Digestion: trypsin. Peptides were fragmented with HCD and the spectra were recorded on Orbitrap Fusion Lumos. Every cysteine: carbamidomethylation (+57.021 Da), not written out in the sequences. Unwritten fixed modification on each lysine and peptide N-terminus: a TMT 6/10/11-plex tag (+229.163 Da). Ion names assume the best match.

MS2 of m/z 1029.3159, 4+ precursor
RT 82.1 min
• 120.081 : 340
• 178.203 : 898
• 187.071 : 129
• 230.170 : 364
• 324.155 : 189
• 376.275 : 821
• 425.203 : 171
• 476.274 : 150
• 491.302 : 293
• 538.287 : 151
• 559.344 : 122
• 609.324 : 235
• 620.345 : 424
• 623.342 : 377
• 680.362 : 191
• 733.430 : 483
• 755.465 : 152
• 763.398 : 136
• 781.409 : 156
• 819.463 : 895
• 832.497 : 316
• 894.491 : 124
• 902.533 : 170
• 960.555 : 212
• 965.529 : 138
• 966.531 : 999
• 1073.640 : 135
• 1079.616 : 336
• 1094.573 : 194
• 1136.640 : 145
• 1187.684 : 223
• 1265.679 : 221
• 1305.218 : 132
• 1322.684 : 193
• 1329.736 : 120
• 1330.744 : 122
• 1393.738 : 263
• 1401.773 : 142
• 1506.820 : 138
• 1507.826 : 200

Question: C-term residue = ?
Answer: The residue is lysine (K).

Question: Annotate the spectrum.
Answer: y1 +K (376.28), y2 +D (491.30), y3 +E (620.35), y4 +L (733.43), y5 +V (832.50), y6 +Q (960.56), y7 +L (1073.64), y8 +N (1187.68), y10 +DV (1401.77), b2 +VM(ox) (476.27), b3 +F (623.34), b5 +PV (819.46), b6 +F (966.53), b7 +L (1079.62), b8 +G (1136.64), b9 +E (1265.68), b10 +Q (1393.74), b11 +I (1506.82), b3-CH4SO (559.34), b5-CH4SO (755.47), b6-CH4SO (902.53), b10-CH4SO (1329.74), int(GE) (187.07), int(PPE) (324.16), int(PPET) (425.20), int(PPETL) (538.29), int(PPETLA) (609.32), F immonium (120.08), tag ion (230.17), b10-CH4SO isotope (1330.74), b11 isotope (1507.83)

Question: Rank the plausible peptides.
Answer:
1. VM(ox)FPVFLGEQIPPETLAATLAELDVNLQVLEDK (0.99)